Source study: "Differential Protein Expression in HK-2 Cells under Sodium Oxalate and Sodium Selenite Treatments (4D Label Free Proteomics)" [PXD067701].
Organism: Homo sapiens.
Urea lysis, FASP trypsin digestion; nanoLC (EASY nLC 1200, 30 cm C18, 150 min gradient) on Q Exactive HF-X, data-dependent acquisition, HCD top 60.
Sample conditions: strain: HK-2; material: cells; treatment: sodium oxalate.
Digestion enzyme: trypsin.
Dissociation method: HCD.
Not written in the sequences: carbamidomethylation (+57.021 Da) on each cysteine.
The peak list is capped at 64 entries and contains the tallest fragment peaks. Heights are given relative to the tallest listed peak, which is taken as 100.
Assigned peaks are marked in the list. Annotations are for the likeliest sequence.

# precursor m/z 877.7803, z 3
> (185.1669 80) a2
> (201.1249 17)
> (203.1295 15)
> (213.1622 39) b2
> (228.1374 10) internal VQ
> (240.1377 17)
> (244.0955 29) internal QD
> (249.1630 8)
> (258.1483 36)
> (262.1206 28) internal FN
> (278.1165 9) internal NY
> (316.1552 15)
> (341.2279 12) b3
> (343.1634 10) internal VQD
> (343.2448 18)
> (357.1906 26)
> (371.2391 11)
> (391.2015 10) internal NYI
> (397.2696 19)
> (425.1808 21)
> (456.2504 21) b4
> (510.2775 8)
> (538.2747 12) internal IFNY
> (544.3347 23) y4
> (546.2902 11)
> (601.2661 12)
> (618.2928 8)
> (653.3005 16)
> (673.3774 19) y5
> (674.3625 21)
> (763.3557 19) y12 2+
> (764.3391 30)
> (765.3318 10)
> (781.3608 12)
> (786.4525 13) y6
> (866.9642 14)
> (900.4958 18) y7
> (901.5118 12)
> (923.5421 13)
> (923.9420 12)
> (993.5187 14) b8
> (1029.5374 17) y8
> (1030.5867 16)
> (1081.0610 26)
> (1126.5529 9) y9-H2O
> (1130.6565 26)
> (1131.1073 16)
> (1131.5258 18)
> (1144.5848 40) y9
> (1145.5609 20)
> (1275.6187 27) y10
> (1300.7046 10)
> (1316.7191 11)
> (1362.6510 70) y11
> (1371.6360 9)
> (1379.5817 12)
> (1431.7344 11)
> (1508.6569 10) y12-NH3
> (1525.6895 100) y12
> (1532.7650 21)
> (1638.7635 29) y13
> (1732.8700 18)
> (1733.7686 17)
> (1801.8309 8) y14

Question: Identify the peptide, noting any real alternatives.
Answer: IVQDIFNYIYSMDENLEFHIK - firm

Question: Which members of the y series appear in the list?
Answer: y4, y5, y6, y7, y8, y9, y10, y11, y12, y13 and y14.